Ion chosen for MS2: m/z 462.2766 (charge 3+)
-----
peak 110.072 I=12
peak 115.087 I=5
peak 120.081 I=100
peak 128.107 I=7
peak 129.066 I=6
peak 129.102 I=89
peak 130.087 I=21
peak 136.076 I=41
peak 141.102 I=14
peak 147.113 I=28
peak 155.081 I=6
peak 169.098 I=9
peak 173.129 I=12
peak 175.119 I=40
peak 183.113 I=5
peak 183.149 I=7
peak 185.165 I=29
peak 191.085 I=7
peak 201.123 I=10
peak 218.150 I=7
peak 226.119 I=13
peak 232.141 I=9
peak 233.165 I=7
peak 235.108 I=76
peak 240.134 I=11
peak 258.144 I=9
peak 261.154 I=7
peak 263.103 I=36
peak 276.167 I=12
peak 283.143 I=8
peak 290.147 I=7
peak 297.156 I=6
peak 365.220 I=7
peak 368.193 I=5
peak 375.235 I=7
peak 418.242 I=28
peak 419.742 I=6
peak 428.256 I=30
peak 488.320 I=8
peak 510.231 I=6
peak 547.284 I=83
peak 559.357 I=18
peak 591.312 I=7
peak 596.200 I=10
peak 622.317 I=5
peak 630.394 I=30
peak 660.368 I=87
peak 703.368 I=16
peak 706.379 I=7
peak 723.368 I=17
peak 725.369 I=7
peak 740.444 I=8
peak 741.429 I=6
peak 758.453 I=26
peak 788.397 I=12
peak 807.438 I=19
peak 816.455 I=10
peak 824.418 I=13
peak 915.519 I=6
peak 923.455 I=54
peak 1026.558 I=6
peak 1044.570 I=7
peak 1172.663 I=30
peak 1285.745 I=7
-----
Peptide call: VIKEVLGDRVEK
Probability correct: 90%
Modified residues: none
Chemical formula: C61H109N17O19
Precursor mass error: -0.4 ppm
From protein: Histidine kinase/HSP90-like ATPase domain-containing protein (LOC100838713, I1I8C1)
Residues: 547-558
Observed mass: 1383.808 Da
Fragment matches:
129.102: y1-H2O
130.087: y1-NH3
147.113: y1
185.165: a2
258.144: y2-H2O
703.368: y6
816.455: y7
915.519: y8
1026.558: y9-H2O
1044.570: y9
1172.663: y10
1285.745: y11

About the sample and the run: Sample organism: Brachypodium distachyon. Sample details: material: leaf; health: healthy; extract: co-immunoprecipitation eluate, in-gel trypsin digest. Digestion enzyme: trypsin. MS instrument: Q Exactive HF. Fragment peaks have been charge-reduced to 1+ wherever their charge could be determined.